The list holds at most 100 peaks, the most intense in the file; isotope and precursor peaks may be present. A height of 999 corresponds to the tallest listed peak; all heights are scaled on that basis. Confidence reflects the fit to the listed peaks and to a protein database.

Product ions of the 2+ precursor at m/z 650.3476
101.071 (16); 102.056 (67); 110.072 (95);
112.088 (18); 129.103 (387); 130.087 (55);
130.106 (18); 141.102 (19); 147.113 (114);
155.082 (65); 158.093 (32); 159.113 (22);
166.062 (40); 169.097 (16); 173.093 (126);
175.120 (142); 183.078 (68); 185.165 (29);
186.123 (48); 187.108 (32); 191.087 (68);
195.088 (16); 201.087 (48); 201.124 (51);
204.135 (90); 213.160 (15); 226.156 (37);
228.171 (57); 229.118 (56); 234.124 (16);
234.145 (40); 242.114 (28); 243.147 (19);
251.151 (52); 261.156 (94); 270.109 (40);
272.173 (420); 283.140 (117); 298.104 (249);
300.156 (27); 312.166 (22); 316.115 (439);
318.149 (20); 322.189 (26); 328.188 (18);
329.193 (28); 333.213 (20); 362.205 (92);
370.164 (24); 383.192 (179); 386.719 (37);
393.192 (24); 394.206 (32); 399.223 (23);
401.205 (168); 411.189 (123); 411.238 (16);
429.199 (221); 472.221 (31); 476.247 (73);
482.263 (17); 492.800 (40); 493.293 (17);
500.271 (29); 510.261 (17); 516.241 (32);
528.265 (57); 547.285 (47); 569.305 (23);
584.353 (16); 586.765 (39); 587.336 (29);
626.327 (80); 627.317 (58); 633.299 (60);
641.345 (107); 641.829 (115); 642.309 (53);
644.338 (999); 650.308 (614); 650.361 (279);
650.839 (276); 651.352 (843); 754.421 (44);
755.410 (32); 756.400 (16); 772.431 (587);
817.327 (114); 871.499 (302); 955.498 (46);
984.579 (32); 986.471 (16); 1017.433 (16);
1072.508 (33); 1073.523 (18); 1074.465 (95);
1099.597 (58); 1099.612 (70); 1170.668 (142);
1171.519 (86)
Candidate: EADLVKPANTGGK
Certainty: very high
Modifications: none
Elemental formula: C55H94N16O20
Matched intensity: 55%
Cleavages seen: 11 of 12
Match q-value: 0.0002
Residues whose order the peaks leave open: E1-A2
Fragment assignments: 147.113 [y1 +K] | 204.135 [y2 +G] | 261.156 [y3 +G] | 362.205 [y4 +T] | 476.247 [y5 +N] | 547.285 [y6 +A] | 644.338 [y7 +P] | 772.431 [y8 +K] | 386.719 [y8(2+)] | 871.499 [y9 +V] | 984.579 [y10 +L] | 492.800 [y10(2+)] | 1099.612 [y11 +D] | 201.087 [b2 +EA] | 316.115 [b3 +D] | 429.199 [b4 +L] | 528.265 [b5 +V] | 129.103 [y1-H2O] | 130.087 [y1-NH3] | 186.123 [y2-H2O] | 187.108 [y2-NH3] | 243.147 [y3-H2O] | 626.327 [y7-H2O] | 627.317 [y7-NH3] | 754.421 [y8-H2O] | 755.410 [y8-NH3] | 183.078 [b2-H2O] | 298.104 [b3-H2O] | 411.189 [b4-H2O] | 510.261 [b5-H2O] | 102.056 [a1] | 173.093 [a2] | 401.205 [a4] | 500.271 [a5] | 641.345 [precursor-H2O(2+)] | 141.102 [internal-PA-CO] | 169.097 [internal-PA] | 185.165 [internal-LV-CO] | 201.124 [internal-DL-CO] | 213.160 [internal-LV] | 226.156 [internal-KP] | 228.171 [internal-VK] | 229.118 [internal-DL] | 283.140 [internal-PAN] | 300.156 [internal-ADL] | 328.188 [internal-DLV] | 399.223 [internal-ADLV] | 411.238 [internal-KPAN] | 130.106 [y1-H2O+i]

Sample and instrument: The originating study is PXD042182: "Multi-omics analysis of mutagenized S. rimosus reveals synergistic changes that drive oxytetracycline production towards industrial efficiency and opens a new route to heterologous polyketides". The material is from Streptomyces rimosus subsp. rimosus. Sample conditions: material: cells. Protease used: trypsin. Measurements were performed with Q Exactive HF as the instrument. Processing: isotope clusters collapsed and converted to charge 1; other peaks left as measured.